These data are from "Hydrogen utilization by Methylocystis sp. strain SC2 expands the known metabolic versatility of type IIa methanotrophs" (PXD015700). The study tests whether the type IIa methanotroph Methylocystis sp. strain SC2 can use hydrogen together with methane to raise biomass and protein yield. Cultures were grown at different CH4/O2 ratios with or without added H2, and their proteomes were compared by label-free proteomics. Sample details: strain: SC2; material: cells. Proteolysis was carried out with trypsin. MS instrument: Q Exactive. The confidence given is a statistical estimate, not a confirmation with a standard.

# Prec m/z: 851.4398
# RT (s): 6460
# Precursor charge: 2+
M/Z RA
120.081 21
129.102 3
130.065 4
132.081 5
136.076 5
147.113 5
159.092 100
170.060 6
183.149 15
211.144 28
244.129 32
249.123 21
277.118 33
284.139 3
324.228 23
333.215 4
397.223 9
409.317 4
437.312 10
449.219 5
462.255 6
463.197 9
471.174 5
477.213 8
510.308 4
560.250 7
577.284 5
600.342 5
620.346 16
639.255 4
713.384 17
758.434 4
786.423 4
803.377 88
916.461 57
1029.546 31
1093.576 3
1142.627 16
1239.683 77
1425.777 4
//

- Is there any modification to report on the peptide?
  No, there is none to report.

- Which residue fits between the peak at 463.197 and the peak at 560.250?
  Between the peaks lies a gap of 97.053, matching proline (P), for which the residue mass is 97.053.

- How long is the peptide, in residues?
  14 residues in total.

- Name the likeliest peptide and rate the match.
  {"FEWPLILPEDESVK": 0.99}

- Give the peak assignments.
  imm. F = 120.081; y1-H2O = 129.102; y1 = 147.113; imm. W = 159.092; internal PL-CO = 183.149; internal PL = 211.144; a2 = 249.123; b2 = 277.118; internal WP = 284.139; internal PLI = 324.228; y3 = 333.215; internal WPL = 397.223; internal PLIL = 437.312; y4 = 462.255; b3 = 463.197; internal PEDE = 471.174; internal WPLI = 510.308; b4 = 560.250; y5 = 577.284; y11^2 = 620.346; y12^2 = 713.384; b6 = 786.423; y7 = 803.377; y8 = 916.461; y9 = 1029.546; y10 = 1142.627; y11 = 1239.683

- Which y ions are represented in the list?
  y1, y3, y4, y5, y7, y8, y9, y10, y11 and y12.